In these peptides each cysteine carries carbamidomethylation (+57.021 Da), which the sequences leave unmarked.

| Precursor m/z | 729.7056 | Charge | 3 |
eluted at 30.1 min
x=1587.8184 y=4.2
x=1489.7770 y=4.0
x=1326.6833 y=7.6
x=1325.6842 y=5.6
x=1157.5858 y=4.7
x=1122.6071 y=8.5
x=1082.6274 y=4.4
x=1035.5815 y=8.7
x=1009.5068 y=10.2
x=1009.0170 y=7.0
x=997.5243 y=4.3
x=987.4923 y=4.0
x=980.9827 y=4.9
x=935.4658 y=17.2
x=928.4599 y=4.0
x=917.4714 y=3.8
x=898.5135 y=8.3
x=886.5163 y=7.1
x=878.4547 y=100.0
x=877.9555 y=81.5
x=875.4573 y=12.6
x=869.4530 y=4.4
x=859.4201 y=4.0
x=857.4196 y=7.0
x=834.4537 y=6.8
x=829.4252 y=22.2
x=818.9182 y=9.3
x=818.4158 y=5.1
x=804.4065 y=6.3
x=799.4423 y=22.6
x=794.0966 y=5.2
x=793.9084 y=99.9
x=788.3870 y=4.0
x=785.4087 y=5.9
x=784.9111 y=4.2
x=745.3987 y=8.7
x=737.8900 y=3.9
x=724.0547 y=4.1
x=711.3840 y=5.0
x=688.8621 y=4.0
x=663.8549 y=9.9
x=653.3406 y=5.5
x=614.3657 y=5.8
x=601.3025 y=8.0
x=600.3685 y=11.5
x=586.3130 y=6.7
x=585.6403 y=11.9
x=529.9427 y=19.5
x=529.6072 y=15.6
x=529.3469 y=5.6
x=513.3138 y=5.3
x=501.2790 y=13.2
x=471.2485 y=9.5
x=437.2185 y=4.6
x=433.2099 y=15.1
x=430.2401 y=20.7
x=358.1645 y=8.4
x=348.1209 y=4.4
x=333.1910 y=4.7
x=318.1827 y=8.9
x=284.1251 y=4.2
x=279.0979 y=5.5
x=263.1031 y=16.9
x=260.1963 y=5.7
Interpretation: GLFDPAPYGFSHVAQVAPGTR - high, 99%
Error: +1.9 ppm; Bond coverage: 14 of 20; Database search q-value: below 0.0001; Neutral mass: 2186.095 Da; Order not fixed by the main ion series: G1-L2, G9-F10, A14-V16, G19-R21
What each peak is:
* 263.1031 = int FD
* 284.1251 = int DPA
* 318.1827 = b3
* 333.1910 = y3
* 430.2401 = y4
* 433.2099 = b4
* 501.2790 = y5
* 601.3025 = b6
* 663.8549 = y13^2+
* 711.3840 = y7-NH3
* 784.9111 = y15-H2O^2+
* 785.4087 = y15-NH3^2+
* 793.9084 = y15^2+
* 799.4423 = y8
* 829.4252 = y16^2+
* 869.4530 = y17-NH3^2+
* 877.9555 = y17^2+
* 878.4547 = y17^2+ 13C
* 898.5135 = y9
* 935.4658 = y18^2+
* 1009.0170 = y19^2+
* 1035.5815 = y10
* 1122.6071 = y11
* 1326.6833 = y13
* 1489.7770 = y14

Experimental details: This sample is of Myxococcus xanthus DK 1622 origin. Conditions of this sample: strain: DK1622 background; material: cells. The enzyme used for digestion was trypsin. How were the spectra acquired? On Orbitrap Exploris 480, using HCD.